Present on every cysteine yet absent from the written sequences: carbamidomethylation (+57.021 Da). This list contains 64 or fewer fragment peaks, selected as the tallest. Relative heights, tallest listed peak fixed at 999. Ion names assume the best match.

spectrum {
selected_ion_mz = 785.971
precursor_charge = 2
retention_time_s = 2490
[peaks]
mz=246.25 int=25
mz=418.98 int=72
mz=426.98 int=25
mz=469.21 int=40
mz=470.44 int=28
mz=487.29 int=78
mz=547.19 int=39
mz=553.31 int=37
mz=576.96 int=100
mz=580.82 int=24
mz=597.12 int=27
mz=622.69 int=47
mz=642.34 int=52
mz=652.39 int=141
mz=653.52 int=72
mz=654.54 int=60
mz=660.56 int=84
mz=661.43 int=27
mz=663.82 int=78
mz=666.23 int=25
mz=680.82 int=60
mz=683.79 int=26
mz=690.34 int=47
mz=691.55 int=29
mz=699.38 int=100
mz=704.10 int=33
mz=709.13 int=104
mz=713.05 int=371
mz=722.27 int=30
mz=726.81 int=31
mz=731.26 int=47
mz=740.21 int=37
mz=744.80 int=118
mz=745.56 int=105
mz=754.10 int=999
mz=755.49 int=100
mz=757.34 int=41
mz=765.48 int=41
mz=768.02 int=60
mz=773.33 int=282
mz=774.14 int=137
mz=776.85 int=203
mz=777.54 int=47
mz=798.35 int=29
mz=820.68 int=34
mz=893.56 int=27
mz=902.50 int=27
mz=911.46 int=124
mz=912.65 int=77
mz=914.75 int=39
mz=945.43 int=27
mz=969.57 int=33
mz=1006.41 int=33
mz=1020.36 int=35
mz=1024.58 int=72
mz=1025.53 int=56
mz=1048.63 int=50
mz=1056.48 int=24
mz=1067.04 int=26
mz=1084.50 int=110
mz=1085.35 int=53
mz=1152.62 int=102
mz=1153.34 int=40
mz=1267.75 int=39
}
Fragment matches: 418.98: b4 | 469.21: y4-H2O | 487.29: y4 | 547.19: b5 | 576.96: y10^2 | 642.34: b6-H2O | 773.33: b7 | 774.14: b7 M+1 | 776.85: precursor-H2O^2 | 798.35: y7 | 893.56: y8-H2O | 911.46: y8 | 912.65: y8 M+1 | 969.57: b9 | 1024.58: y9 | 1025.53: y9 M+1 | 1056.48: a10 | 1084.50: b10 | 1085.35: b10 M+1 | 1152.62: y10 | 1267.75: y11
Interpretation: M(+15.99)GVDKIIPVDKLVK (0.99)
Mods: oxidation on M1 | Formula: C71H127N17O20S | Calculated mass: 1569.9164 Da | Matched intensity: 34% | Organism: Homo sapiens | Observed mass: 1569.927 Da

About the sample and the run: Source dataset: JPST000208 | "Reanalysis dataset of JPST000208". This one is from Homo sapiens. Sample details: material: cultured cells; health: colorectal cancer; mixed cell lines: SW480 (non-metastatic) and SW620 (metastatic). enzyme=trypsin. Instrument used: LTQ Orbitrap Velos. MS2 resolution: low (0.5 m/z tolerance).